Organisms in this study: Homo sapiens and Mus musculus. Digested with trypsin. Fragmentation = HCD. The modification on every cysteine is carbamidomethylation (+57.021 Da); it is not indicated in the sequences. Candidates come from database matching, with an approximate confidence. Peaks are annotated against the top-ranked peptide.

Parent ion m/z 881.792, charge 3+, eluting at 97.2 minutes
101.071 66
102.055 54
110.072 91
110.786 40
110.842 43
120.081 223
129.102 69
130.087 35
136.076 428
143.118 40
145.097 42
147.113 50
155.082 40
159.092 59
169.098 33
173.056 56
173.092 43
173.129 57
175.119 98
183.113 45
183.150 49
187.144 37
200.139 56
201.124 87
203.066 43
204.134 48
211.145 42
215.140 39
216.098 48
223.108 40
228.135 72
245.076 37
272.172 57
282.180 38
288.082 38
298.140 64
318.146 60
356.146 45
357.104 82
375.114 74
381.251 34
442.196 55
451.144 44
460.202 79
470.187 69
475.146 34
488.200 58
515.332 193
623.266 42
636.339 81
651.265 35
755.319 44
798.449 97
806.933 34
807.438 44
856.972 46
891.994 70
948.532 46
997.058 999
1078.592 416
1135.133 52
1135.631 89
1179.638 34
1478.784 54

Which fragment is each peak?
175.119 y1; 515.332 y4; 636.339 y10++; 806.933 y13++; 891.994 y15++; 948.532 y16++; 997.058 y17++; 1078.592 y18++; 1135.133 y19++; 173.056 b2; 288.082 b3; 375.114 b4; 488.200 b5; 651.265 b6; 357.104 b4-H2O; 470.187 b5-H2O; 460.202 a5; 623.266 a6; 173.129 int(SL-CO); 183.113 int(SL-H2O); 183.150 int(PI-CO); 200.139 int(VQ-CO); 201.124 int(SL); 203.066 int(DS); 211.145 int(PI); 228.135 int(VQ); 245.076 int(DE); 282.180 int(PIA); 381.251 int(PIAV); 101.071 imm(Q); 102.055 imm(E); 136.076 imm(Y); 807.438 y13++ M+1; 1135.631 y19++ M+1

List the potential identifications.
GDDSLYPIAVLIDELRNEDVQLR [99%]

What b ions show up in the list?
b2, b3, b4, b5 and b6.

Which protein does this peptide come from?
Serine/threonine-protein phosphatase 2A 65 kDa regulatory subunit A alpha isoform (PPP2R1A, P30153, Homo sapiens), residues 6 to 28 (other genes whose proteins hold it: 3).

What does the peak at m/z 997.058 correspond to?
The m/z 997.058 peak is y17++, meaning the last 17 residues (PIAVLIDELRNEDVQLR), charge 2+.